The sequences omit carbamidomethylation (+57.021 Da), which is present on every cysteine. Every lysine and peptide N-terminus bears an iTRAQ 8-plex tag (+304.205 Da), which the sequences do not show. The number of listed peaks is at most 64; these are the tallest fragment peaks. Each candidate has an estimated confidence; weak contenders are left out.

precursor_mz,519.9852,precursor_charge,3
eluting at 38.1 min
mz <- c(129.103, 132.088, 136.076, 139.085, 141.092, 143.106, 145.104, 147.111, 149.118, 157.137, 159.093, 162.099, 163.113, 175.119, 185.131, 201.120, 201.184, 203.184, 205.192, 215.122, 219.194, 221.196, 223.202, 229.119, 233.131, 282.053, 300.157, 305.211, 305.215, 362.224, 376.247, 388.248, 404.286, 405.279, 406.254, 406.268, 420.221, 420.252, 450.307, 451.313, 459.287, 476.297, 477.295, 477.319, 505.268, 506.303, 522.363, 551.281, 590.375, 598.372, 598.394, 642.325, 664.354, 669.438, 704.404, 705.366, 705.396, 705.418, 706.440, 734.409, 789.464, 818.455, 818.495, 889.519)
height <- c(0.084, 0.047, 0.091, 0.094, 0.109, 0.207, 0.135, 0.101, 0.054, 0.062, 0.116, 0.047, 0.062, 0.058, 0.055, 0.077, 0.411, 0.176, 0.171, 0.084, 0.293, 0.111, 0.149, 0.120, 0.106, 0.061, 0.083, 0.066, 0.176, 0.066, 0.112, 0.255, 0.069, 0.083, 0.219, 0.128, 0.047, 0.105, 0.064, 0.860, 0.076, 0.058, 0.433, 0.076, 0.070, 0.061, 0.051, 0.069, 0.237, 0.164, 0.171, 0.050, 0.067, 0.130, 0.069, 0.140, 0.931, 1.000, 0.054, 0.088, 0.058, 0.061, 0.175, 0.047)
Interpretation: TALDLAAFK (high)
Mods: only the fixed ones
Theoretical neutral mass: 1556.9388 Da
Error: -3.2 ppm
Bonds covered: 8 of 8
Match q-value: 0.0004
Order not fixed by the main ion series: none
Marked peaks: tag ion = 305.211, y4-NH3 2+ = 362.224, b1 = 406.254, y1 = 451.313, b2-H2O = 459.287, b2 = 477.295, b3 = 590.375, y2 = 598.394, b4 = 705.418, b5 = 818.495, b6 = 889.519

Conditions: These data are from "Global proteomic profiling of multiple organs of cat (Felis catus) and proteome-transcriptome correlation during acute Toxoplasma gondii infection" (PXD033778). This one is from Felis catus. Sample conditions: time: 7 days post-infection. Cleaved with trypsin. The peptides were measured on TripleTOF 5600.